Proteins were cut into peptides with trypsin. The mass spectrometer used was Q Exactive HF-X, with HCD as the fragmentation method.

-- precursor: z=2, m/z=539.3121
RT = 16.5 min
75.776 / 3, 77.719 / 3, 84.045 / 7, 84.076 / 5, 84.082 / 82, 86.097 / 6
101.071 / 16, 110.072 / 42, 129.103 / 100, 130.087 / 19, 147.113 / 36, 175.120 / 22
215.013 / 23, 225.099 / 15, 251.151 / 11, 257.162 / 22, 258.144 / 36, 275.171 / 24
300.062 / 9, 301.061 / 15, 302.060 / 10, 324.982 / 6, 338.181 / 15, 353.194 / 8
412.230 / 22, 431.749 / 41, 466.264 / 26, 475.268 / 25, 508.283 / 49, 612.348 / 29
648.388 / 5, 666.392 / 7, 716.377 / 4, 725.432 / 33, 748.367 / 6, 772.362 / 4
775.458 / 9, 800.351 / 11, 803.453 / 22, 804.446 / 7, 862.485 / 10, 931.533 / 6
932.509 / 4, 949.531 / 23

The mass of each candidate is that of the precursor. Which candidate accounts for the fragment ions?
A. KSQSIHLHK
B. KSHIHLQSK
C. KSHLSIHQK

C

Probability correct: 99%
Ion assignments: imm. Q-NH3 = 84.045; imm. K-NH3 = 84.082; imm. L/I = 86.097; imm. Q = 101.071; imm. H = 110.072; y_1-H2O = 129.103; y_1-NH3 = 130.087; y_1 = 147.113; SH internal = 225.099; HL internal = 251.151; y_2-H2O = 257.162; y_2-NH3 = 258.144; y_2 = 275.171; SHL internal = 338.181; b_3 = 353.194; y_3 = 412.230; y_7++ = 431.749; b_8++ = 466.264; y_8++ = 475.268; y_4-NH3 = 508.283; y_5 = 612.348; b_6-H2O = 648.388; b_6 = 666.392; y_6 = 725.432; a_7 = 775.458; b_7 = 803.453; y_7 = 862.485; y_8-NH3 = 932.509; y_8 = 949.531